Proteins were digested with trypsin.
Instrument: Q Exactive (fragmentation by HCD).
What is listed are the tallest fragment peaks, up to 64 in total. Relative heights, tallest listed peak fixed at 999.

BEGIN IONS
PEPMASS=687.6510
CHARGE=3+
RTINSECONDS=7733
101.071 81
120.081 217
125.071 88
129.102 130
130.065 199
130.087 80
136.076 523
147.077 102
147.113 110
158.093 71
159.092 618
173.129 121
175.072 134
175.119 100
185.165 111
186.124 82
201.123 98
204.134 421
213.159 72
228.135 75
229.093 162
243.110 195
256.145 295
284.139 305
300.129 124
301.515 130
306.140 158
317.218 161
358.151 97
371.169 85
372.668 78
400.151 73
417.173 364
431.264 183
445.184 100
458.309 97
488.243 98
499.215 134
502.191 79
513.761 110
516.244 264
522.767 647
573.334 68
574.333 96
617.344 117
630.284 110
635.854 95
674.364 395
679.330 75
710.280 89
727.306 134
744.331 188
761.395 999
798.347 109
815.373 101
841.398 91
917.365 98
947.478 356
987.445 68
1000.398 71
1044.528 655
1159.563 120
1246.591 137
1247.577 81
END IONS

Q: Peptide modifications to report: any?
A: Negative.

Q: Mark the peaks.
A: {"101.071": "Imm-Q", "129.102": "y1-H2O", "130.087": "y1-NH3", "147.077": "a2", "147.113": "y1", "159.092": "Imm-W", "175.072": "b2", "186.124": "y2-H2O", "204.134": "y2", "228.135": "int QV", "229.093": "int NN", "243.110": "int NQ", "256.145": "int PW-CO", "284.139": "int PW", "300.129": "int NNA", "317.218": "y3", "358.151": "int GWN", "400.151": "b4-NH3", "417.173": "b4", "431.264": "y4", "445.184": "int SGWN", "499.215": "b5-NH3", "513.761": "y9-H2O(2+)", "516.244": "b5", "522.767": "y9(2+)", "617.344": "y5", "630.284": "b6", "674.364": "y6", "727.306": "b7-NH3", "744.331": "b7", "761.395": "y7", "798.347": "b8-NH3", "815.373": "b8", "947.478": "y8", "1000.398": "b10-NH3", "1044.528": "y9", "1159.563": "y10", "1246.591": "y11"}

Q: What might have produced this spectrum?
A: SSNQVNNASDPWSGWNIGK
Estimated confidence: 99%

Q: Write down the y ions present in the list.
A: y1, y2, y3, y4, y5, y6, y7, y8, y9, y10 and y11.

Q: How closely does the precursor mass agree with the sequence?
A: Referenced to the computed m/z of 687.6522, the error is -1.7 ppm.

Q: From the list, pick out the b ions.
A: b2, b4, b5, b6, b7 and b8.

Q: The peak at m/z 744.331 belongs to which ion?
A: m/z: 744.331 | Ion: b7 | Description: the first 7 residues (SSNQVNN), charge 1+